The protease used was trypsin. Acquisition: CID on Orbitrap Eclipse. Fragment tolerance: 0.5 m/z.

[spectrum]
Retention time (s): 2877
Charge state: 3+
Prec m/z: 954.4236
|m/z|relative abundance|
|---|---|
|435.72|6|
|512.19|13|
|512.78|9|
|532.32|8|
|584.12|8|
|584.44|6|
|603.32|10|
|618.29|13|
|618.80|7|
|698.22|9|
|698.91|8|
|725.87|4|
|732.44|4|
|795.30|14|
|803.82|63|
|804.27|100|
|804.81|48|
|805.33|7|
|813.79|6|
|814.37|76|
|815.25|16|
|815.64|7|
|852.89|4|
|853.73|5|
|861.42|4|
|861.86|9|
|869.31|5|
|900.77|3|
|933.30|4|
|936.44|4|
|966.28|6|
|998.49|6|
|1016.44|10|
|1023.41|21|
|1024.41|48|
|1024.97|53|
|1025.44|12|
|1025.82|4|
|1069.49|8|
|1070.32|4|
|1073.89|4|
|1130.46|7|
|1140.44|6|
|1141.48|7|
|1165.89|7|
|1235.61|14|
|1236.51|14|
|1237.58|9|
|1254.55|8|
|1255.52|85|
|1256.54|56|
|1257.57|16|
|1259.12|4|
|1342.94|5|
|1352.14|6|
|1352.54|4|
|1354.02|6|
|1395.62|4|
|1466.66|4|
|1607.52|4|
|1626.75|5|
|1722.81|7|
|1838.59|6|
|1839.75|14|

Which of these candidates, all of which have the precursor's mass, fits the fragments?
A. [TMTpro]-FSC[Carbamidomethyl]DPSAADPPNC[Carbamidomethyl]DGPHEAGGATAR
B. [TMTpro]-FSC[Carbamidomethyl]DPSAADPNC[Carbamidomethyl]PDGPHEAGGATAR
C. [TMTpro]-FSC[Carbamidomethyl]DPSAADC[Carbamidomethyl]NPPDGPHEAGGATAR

[TMTpro]-FSC[Carbamidomethyl]DPSAADPNC[Carbamidomethyl]PDGPHEAGGATAR, listed as B.

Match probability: 0.99
Assignments:
532.32: y(6)
603.32: y(7)
732.44: y(8)
869.31: y(9)
1023.41: y(11)
512.19: y(11)^2+
1235.61: y(13)
618.29: y(13)^2+
1395.62: y(14)
698.22: y(14)^2+
803.82: y(16)^2+
861.86: y(17)^2+
1024.41: y(21)^2+
814.37: b(4)
998.49: b(6)
1069.49: b(7)
1140.44: b(8)
1255.52: b(9)
1352.54: b(10)
1466.66: b(11)
1626.75: b(12)
813.79: b(12)^2+
1130.46: b(18)^2+
795.30: y(16)-NH3^2+ or y(16)-H2O^2+
815.25: b(4) M+1
1070.32: b(7) M+1
1256.54: b(9) M+1